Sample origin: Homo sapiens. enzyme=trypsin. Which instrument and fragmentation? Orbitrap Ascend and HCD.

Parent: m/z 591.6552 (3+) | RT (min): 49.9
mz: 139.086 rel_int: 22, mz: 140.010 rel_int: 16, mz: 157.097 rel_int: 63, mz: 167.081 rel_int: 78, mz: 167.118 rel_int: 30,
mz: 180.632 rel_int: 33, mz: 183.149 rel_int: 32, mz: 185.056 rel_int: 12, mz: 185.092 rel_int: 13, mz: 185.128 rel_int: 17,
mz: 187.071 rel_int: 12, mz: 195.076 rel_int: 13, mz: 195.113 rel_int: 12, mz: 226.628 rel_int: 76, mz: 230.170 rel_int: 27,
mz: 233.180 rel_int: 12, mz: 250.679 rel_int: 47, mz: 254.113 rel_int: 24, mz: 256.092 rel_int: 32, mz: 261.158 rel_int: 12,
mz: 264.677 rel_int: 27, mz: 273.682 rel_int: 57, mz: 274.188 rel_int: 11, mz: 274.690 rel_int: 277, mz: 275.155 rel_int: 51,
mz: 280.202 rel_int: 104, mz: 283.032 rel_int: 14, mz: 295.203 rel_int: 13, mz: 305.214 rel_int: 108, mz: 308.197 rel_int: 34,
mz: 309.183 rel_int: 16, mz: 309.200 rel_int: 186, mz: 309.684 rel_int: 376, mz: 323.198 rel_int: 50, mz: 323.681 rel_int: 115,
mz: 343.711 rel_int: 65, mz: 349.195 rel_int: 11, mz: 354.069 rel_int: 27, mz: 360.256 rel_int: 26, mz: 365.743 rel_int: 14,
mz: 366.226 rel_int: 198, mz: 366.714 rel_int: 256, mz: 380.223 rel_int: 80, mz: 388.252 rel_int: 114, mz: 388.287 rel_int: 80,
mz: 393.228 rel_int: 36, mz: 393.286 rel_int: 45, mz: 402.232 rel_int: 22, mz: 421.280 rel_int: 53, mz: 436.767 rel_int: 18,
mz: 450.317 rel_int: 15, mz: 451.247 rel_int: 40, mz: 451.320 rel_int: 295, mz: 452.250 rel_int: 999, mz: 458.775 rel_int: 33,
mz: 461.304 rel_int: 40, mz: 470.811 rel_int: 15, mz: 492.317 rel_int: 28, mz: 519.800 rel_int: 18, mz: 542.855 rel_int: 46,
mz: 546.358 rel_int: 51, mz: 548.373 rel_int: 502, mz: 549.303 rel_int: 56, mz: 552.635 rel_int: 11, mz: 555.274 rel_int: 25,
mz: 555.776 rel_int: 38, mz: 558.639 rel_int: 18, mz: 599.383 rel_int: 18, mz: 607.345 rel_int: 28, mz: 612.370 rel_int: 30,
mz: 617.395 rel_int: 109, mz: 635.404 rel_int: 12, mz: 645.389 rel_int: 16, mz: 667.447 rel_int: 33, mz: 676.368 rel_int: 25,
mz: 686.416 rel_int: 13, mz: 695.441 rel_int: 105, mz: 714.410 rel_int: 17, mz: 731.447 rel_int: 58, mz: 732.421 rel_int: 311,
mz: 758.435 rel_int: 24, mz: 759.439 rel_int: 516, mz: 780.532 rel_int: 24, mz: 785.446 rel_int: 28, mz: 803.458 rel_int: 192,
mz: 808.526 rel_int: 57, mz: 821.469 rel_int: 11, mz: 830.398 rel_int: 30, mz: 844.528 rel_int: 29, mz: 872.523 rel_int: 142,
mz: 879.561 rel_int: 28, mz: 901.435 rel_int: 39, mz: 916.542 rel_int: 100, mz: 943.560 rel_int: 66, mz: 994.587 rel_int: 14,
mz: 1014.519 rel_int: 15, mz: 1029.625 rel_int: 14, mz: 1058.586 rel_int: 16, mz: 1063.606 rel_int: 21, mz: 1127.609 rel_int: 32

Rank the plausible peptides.
[TMTpro]-M[Oxidation]PPLIADS[Phospho]PK[TMTpro]
Match confidence: very strong

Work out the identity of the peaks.
internal PP-CO at 167.118, internal IA at 185.128, internal AD at 187.071, internal PP at 195.113, y2^2 at 274.690, internal DS[Phospho] at 283.032, cleaved tag at 305.214, internal PPL at 308.197, y3-H3PO4^2 at 309.200, internal ADS[Phospho] at 354.069, y4-H3PO4^2 at 366.714, y5-H3PO4^2 at 402.232, internal PPLI at 421.280, y1 at 451.320, b1 at 452.250, y6-H3PO4^2 at 458.775, internal PPLIA at 492.317, y2 at 548.373, b2 at 549.303, internal PPLIAD at 607.345, y9-H3PO4^2 at 612.370, y3-H3PO4 at 617.395, b4-CH4SO at 695.441, a4 at 731.447, y4-H3PO4 at 732.421, b4 at 759.439, y5-H3PO4 at 803.458, b5-CH4SO at 808.526, y4 at 830.398, a5 at 844.528, b5 at 872.523, b6-CH4SO at 879.561, y5 at 901.435, y6-H3PO4 at 916.542, b6 at 943.560, b7-CH4SO at 994.587, y6 at 1014.519, y7-H3PO4 at 1029.625, b7 at 1058.586, y7 at 1127.609

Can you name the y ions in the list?
y1, y2, y4, y5, y6 and y7.

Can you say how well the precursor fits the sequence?
The m/z should be 591.6553 in theory, so the error is -0.2 ppm.

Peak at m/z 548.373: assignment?
mz=548.373; ion=y2; description=the last 2 residues (PK), charge 1+